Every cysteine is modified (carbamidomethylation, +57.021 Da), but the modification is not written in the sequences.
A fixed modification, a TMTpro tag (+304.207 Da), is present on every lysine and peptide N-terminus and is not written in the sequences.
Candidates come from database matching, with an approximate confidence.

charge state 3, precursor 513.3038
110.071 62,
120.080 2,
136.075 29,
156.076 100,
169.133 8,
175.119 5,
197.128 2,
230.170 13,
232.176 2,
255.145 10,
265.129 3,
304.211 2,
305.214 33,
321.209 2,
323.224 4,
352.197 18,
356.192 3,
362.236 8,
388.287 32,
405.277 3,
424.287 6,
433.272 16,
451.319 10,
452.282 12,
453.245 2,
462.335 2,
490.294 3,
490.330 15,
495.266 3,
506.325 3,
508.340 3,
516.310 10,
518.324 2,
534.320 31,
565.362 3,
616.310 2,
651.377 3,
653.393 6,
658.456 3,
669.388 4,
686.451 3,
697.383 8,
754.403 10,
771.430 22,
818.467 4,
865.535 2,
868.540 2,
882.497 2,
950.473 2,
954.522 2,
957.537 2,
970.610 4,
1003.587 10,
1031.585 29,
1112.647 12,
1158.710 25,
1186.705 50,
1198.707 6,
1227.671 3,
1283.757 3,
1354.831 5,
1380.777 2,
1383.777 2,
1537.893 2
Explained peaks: 156.076 -> y1, 255.145 -> y2, 352.197 -> y3, 362.236 -> b1, 433.272 -> b2, 534.320 -> b3, 697.383 -> b4, 754.403 -> b5, 1186.705 -> b6, 1283.757 -> b7, 516.310 -> b3-H2O, 405.277 -> a2, 506.325 -> a3, 669.388 -> a4, 1158.710 -> a6, 1537.893 -> prec, 169.133 -> int PV-CO, 197.128 -> int PV, 462.335 -> int GK-CO, 490.330 -> int GK, 653.393 -> int YGK, 686.451 -> int GKPV, 110.071 -> immonium H, 136.075 -> immonium Y, 305.214 -> intact tag
Best match: GATYGKPVH
Conf.: 99%
Chemical formula: C58[13C]14H114N14[15N]4O18; Cleavages seen: 8 of 8; Protein match: Large ribosomal subunit protein eL15 (Rpl15, Q9CZM2); Residues: 78-86; Protein's organism: Mus musculus; Residues the ladder does not order: none

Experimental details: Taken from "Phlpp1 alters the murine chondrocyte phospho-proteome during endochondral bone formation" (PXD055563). The sample under study is from Mus musculus. Experimental condition: material: chondrocytes; extract: total protein (unenriched); fraction: 10. The protease here was trypsin. The spectra were recorded on Orbitrap Fusion Lumos.